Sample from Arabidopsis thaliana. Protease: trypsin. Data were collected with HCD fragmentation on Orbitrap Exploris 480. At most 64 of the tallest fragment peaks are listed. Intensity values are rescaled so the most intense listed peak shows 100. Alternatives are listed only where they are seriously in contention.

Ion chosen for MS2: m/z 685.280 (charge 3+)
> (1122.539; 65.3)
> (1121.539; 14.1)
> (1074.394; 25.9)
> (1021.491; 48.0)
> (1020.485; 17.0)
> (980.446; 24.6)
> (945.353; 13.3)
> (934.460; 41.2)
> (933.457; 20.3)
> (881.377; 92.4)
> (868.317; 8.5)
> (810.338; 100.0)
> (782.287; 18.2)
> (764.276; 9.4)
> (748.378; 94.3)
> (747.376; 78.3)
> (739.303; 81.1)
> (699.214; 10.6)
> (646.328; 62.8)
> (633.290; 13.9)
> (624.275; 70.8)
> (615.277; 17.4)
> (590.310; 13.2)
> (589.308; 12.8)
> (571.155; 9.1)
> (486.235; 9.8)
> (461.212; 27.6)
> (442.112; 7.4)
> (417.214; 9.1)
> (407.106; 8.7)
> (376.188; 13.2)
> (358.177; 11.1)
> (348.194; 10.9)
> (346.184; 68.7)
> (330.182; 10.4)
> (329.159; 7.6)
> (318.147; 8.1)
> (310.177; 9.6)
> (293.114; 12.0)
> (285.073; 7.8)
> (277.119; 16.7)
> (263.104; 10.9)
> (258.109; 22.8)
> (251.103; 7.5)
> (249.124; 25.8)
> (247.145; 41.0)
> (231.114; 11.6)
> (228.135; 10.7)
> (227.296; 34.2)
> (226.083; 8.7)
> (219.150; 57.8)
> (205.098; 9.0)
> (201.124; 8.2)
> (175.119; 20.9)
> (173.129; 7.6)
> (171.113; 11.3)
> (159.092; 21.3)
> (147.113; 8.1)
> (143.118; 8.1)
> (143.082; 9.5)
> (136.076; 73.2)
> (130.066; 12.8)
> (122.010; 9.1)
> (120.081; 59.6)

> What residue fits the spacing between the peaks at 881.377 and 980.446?
A residue mass of 99.068, that of valine (V), matches the observed gap of 99.069.

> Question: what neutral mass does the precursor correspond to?
Subtract 1.00728 from the m/z and multiply the result by 3: 2052.818 Da.

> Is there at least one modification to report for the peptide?
Reportable modification: yes; methylthio (MMTS) blocking on C6.

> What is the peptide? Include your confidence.
EFVQEC(+45.99)YEVAADYDGNR
Confidence in the match: near certain
Other contenders: -

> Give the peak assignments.
175.12 = y1, 346.18 = y3, 461.21 = y4, 624.28 = y5, 739.30 = y6, 810.34 = y7, 881.38 = y8, 980.45 = y9, 277.12 = b2, 376.19 = b3, 633.29 = b5, 782.29 = b6, 945.35 = b7, 1074.39 = b8, 329.16 = y3-NH3, 358.18 = b3-H2O, 486.24 = b4-H2O, 615.28 = b5-H2O, 764.28 = b6-H2O, 249.12 = a2, 348.19 = a3, 143.08 = int AA, 143.12 = int VA-CO, 171.11 = int VA, 219.15 = int FV-CO, 228.14 = int VQ, 247.15 = int FV, 258.11 = int QE, 293.11 = int YE, 407.11 = int QEC(+45.99), 442.11 = int EC(+45.99)Y, 571.16 = int EC(+45.99)YE, 120.08 = immonium F, 136.08 = immonium Y

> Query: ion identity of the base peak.
m/z 810.338 is due to y7, that is, the last 7 residues (ADYDGNR), charge 1+.

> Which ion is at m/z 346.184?
The peak at m/z 346.184 comes from y3, that is, the last 3 residues (GNR), charge 1+.

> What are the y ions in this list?
y1, y3, y4, y5, y6, y7, y8 and y9.